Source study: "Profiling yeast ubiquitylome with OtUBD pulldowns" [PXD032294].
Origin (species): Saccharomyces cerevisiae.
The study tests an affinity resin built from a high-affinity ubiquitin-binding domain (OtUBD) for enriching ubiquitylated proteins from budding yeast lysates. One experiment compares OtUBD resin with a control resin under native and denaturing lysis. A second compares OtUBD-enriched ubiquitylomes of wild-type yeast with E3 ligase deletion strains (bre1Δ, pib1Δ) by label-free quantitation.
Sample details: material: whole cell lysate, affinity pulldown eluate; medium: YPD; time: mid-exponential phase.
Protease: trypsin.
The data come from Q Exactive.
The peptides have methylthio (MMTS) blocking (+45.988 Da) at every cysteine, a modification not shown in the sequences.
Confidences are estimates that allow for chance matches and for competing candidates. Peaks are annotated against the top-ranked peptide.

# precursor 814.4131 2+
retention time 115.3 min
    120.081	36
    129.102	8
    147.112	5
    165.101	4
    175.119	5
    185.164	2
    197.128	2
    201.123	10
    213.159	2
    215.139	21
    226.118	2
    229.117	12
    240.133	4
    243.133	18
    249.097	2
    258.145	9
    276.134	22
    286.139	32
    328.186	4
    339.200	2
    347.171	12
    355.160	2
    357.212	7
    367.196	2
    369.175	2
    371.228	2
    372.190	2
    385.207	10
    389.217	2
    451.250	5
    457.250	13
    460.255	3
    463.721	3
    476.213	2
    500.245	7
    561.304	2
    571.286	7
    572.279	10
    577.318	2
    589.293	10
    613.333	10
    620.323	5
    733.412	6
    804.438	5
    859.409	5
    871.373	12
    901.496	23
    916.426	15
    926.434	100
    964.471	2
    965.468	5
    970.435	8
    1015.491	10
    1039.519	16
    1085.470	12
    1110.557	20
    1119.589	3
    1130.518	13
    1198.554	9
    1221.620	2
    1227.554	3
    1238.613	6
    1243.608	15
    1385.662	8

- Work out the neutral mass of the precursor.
  M = (m/z − 1.00728) × 2 = 1626.812 Da.

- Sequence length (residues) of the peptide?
  13 residues.

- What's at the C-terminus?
  R, that is, arginine.

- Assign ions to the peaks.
  - 175.119: y1 +R
- 572.279: y4 +YYA
- 926.434: y7 +PQE
- 463.721: y7++
- 1039.519: y8 +I
- 1110.557: y9 +A
- 1238.613: y10 +Q
- 243.133: b2 +EI
- 589.293: b5 +FQA
- 372.190: b3-H2O
- 500.245: b4-H2O
- 571.286: b5-H2O
- 215.139: a2
- 561.304: a5
- 226.118: int. PQ
- 276.134: int. FQ
- 339.200: int. IPQ
- 347.171: int. FQA
- 355.160: int. PQE
- 389.217: int. IFQ
- 460.255: int. IFQA
- 120.081: immonium F

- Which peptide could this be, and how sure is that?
  EIFQAIPQEYYAR
Assignment confidence: firm, 99%